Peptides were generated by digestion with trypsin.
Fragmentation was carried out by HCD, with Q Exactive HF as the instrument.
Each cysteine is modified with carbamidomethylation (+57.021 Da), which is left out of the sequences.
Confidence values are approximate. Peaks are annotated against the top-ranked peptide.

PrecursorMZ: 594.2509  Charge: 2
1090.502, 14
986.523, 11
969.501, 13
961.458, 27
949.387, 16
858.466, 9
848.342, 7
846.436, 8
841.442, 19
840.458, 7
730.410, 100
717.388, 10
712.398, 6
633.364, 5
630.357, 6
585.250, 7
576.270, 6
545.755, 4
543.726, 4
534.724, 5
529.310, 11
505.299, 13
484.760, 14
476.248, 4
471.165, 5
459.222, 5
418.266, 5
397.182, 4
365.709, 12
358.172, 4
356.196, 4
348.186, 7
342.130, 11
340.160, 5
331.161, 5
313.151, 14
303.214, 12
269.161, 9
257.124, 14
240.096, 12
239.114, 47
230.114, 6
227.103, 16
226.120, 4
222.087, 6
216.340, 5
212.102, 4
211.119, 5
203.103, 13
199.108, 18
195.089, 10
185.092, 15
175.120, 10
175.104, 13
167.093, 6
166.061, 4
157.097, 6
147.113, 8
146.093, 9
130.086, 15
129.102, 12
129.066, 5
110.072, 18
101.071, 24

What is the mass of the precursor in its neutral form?
The expression (m/z − 1.00728) × 2 evaluates to 1186.487 Da.

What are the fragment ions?
269.161 y(2) | 356.196 y(3) | 848.342 y(7) | 949.387 y(8) | 543.726 y(9) 2+ | 239.114 b(2) | 340.160 b(3) | 534.724 y(9)-H2O 2+ | 211.119 a(2) | 585.250 parent-H2O 2+ | 110.072 imm. H

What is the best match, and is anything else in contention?
THTTCACSHL (0.99)

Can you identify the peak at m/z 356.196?
The peak at m/z 356.196 belongs to y(3), i.e. the last 3 residues (SHL), charge 1+.